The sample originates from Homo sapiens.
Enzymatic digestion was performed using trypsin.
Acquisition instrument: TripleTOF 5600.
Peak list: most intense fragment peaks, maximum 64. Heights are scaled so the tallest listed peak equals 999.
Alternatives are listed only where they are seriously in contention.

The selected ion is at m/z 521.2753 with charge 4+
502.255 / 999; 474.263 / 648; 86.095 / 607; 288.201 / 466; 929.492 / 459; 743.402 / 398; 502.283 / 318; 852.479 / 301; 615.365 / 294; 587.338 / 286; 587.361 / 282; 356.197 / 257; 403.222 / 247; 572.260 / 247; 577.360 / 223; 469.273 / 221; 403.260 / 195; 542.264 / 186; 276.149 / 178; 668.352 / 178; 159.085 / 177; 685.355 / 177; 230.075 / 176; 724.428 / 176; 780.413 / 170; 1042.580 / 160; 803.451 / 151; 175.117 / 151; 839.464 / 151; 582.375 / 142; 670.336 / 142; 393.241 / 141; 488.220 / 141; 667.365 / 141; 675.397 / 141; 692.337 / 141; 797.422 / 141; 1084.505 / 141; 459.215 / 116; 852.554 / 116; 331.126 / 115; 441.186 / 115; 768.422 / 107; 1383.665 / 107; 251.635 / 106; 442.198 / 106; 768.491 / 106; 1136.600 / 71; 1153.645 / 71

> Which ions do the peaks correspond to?
y1+ (175.117), y4+ (502.255), y4++ (251.635), y6+ (743.402), y7+ (929.492), y8+ (1042.580), b2+ (230.075), b3+ (331.126), b5+ (572.260), b6+ (685.355), y13-H2O++ (803.451), b7-H2O+ (780.413), b10-NH3+ (1136.600), internal-LINQ (469.273), Imm-L/I (86.095)

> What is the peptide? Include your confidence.
DNTQLLINQLWQLPTER (confidence 99%)

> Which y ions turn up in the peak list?
y1, y4, y6, y7 and y8.

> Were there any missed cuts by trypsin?
None present.

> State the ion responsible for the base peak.
m/z 502.255 is labelled y4+, which refers to the last 4 residues (PTER), charge 1+.

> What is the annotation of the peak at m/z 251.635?
The annotation at m/z 251.635 is y4++, which stands for the last 4 residues (PTER), charge 2+.